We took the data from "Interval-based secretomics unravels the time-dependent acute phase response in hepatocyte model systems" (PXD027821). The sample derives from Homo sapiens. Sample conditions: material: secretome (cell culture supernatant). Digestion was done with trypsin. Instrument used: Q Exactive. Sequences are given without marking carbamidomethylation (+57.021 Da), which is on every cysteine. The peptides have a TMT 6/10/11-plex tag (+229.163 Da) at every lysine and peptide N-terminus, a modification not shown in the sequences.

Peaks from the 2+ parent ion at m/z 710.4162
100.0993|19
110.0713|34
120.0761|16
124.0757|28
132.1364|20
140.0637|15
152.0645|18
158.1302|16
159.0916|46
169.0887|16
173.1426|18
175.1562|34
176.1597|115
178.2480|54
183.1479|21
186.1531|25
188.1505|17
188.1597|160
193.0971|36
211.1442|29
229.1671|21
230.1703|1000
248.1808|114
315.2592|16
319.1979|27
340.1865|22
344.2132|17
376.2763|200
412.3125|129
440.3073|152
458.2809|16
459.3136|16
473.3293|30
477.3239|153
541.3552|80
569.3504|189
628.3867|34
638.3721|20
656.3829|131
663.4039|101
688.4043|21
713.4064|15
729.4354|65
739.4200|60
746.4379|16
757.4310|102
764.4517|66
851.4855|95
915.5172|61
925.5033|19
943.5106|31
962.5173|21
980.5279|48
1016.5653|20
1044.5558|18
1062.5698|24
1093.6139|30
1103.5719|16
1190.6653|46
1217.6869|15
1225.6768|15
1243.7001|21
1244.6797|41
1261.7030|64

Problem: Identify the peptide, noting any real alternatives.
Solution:
- PLESTWTK, 0.99

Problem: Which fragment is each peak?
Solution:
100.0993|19 ?
110.0713|34 ?
120.0761|16 ?
124.0757|28 ?
132.1364|20 ?
140.0637|15 ?
152.0645|18 ?
158.1302|16 ?
159.0916|46 W immonium
169.0887|16 ?
173.1426|18 ?
175.1562|34 ?
176.1597|115 ?
178.2480|54 ?
183.1479|21 ?
186.1531|25 ?
188.1505|17 ?
188.1597|160 ?
193.0971|36 ?
211.1442|29 ?
229.1671|21 ?
230.1703|1000 intact tag
248.1808|114 ?
315.2592|16 ?
319.1979|27 ?
340.1865|22 ?
344.2132|17 ?
376.2763|200 y1
412.3125|129 a2
440.3073|152 b2
458.2809|16 ?
459.3136|16 y2-H2O
473.3293|30 ?
477.3239|153 y2
541.3552|80 a3
569.3504|189 b3
628.3867|34 a4
638.3721|20 b4-H2O
656.3829|131 b4
663.4039|101 y3
688.4043|21 ?
713.4064|15 ?
729.4354|65 a5
739.4200|60 b5-H2O
746.4379|16 y4-H2O
757.4310|102 b5
764.4517|66 y4
851.4855|95 y5
915.5172|61 a6
925.5033|19 b6-H2O
943.5106|31 b6
962.5173|21 y6-H2O
980.5279|48 y6
1016.5653|20 a7
1044.5558|18 b7
1062.5698|24 ?
1093.6139|30 y7
1103.5719|16 ?
1190.6653|46 ?
1217.6869|15 ?
1225.6768|15 ?
1243.7001|21 ?
1244.6797|41 ?
1261.7030|64 ?